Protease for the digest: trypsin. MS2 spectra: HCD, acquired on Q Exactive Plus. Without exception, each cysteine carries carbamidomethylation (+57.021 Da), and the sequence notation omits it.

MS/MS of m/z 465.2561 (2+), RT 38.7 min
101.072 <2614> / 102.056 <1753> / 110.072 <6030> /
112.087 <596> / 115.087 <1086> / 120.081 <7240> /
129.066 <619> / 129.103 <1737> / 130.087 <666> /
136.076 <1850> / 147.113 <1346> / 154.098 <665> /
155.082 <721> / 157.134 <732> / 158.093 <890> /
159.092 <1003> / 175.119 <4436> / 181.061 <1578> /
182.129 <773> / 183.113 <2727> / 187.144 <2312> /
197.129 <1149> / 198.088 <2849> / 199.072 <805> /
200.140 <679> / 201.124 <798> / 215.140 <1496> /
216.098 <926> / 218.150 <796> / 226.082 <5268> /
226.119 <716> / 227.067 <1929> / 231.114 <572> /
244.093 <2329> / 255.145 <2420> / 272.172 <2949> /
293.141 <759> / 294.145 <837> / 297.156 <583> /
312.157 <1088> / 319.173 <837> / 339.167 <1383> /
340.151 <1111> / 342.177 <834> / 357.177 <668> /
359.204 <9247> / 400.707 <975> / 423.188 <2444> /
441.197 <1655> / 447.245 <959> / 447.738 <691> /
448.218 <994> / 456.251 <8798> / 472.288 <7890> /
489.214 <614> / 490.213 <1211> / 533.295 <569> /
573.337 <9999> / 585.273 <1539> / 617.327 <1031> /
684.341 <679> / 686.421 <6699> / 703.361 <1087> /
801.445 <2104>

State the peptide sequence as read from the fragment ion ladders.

Precursor: m/z 465.2561; charge: 2+; neutral mass: 928.498 Da.

The y series goes from the C-terminus, and its starting value is water plus a proton (19.018):
y1 175.119: +156.101 = R
y2 272.172: +97.053 = P
y3 359.204: +87.032 = S
y4 472.288: +113.084 = L/I
y5 573.337: +101.049 = T
y6 686.421: +113.084 = L/I
y7 801.445: +115.024 = D
Taking the last y ion from MH+ leaves 128.06 = Q

Take a proton (1.007) as the start and read the b series from the N-terminus:
b2 244.093: +243.086 = a gap (could be D + Q, or E + N, or G + W, in either order)
b3 357.177: +113.084 = L/I

Calculated mass 928.498 Da; matched peptide QDLTLSPR. Note that the steps do not separate L from I.

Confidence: high, 99%
Fragment annotation: y1 175.119, y2 272.172, y3 359.204, y4 472.288, y5 573.337, y6 686.421, y7 801.445, b2 244.093, b3 357.177, y1-17 158.093, y2-17 255.145, y3-17 342.177, b2-18 226.082, b2-17 227.067, b3-18 339.167, b3-17 340.151, b4-17 441.197, a1 101.072, a2 216.098, prec-18^2+ 456.251, int. LS-18 183.113, int. LT-28 187.144, int. LT-18 197.129, int. LS 201.124, int. LT 215.140, imm(R-17) 112.087